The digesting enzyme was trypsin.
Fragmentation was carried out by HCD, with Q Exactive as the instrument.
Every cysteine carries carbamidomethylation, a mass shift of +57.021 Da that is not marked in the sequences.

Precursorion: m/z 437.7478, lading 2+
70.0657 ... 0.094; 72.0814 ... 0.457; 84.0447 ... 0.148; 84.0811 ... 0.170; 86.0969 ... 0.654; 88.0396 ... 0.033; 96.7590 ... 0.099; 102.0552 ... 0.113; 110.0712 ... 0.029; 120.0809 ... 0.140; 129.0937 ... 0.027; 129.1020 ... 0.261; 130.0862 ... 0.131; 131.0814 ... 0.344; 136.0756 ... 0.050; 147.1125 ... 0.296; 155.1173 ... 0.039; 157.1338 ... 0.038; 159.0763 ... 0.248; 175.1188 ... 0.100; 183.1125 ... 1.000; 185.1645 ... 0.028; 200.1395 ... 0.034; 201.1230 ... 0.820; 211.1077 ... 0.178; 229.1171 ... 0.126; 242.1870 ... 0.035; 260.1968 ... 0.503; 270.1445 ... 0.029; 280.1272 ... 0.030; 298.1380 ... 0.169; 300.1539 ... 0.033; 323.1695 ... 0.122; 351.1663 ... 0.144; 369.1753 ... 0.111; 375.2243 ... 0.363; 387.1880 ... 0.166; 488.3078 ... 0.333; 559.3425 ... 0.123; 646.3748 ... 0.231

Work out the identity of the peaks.
72.0814,imm. V
84.0447,imm. E-H2O
84.0811,imm. K-NH3
86.0969,imm. L/I
88.0396,imm. D
102.0552,a1
129.1020,y1-H2O
130.0862,y1-NH3
131.0814,internal-SA-CO
147.1125,y1
159.0763,internal-SA
201.1230,a2
211.1077,b2-H2O
229.1171,b2
242.1870,y2-H2O
260.1968,y2
298.1380,b3-H2O
300.1539,internal-AID
369.1753,b4-H2O
375.2243,y3
387.1880,b4
488.3078,y4
559.3425,y5
646.3748,y6

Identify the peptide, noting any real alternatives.
EVSAIDLK, probability 99%

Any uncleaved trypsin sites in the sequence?
Zero missed sites.